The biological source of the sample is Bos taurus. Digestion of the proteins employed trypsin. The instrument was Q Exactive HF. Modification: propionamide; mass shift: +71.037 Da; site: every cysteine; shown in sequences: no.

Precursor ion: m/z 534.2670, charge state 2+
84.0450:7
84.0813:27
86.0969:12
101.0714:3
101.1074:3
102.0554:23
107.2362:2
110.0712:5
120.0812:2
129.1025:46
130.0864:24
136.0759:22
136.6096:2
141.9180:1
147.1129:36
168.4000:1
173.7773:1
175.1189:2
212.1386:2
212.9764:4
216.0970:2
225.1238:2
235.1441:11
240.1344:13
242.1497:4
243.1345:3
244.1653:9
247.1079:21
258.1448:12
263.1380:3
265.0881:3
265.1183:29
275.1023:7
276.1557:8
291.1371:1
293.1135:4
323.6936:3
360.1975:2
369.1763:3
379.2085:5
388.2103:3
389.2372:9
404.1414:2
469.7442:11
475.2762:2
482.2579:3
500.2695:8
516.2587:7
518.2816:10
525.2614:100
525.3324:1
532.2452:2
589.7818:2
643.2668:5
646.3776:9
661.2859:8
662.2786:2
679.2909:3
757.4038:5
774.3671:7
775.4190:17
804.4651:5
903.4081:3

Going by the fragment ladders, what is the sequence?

Neutral precursor mass: 1066.519 Da, from m/z 534.2670 at charge 2+.

Start at 19.018 (water plus a proton) and follow the y series from the C-terminus:
y1 147.1129: +128.0951 = K
y2 276.1557: +129.0428 = E
y3 389.2372: +113.0815 = L/I
y4 518.2816: +129.0444 = E
y5 646.3776: +128.0960 = K
y6 775.4190: +129.0414 = E
Step from the last y ion to MH+: 292.11 = a gap that fits E + Y (order open)

The b ions, taken from the N-terminus, build up from a proton (1.007):
b2 293.1135: +292.1062 = a gap that fits E + Y (order open)
b ion 679.2909: +386.1774 = a stretch that the mass alone does not identify
From the end of the b ladder to the whole peptide (MH+, less water): 370.23 = a stretch that the mass alone does not identify

These steps get as far as [292.1062]EKELEK, leaving the gaps open. L is written for L/I.

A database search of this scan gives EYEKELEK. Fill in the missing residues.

292.1062 = EY (calculated 292.106)
The whole peptide comes to 1066.518 Da, against 1066.519 measured.

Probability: 0.99
Explained peaks:
84.0450 → imm. E-H2O
84.0813 → imm. K-NH3
86.0969 → imm. L/I
101.1074 → imm. K
102.0554 → a1
129.1025 → y1-H2O
130.0864 → y1-NH3
136.0759 → imm. Y
147.1129 → y1
225.1238 → EL-H2O internal
243.1345 → EL internal
258.1448 → y2-H2O
265.1183 → a2
275.1023 → b2-H2O
276.1557 → y2
293.1135 → b2
323.6936 → y5++
379.2085 → y6-H2O++
388.2103 → y6++
389.2372 → y3
404.1414 → b3-H2O
469.7442 → y7++
500.2695 → y4-H2O
518.2816 → y4
525.2614 → precursor-H2O++
532.2452 → b4-H2O
646.3776 → y5
661.2859 → b5-H2O
679.2909 → b5
757.4038 → y6-H2O
774.3671 → b6-H2O
775.4190 → y6
903.4081 → b7-H2O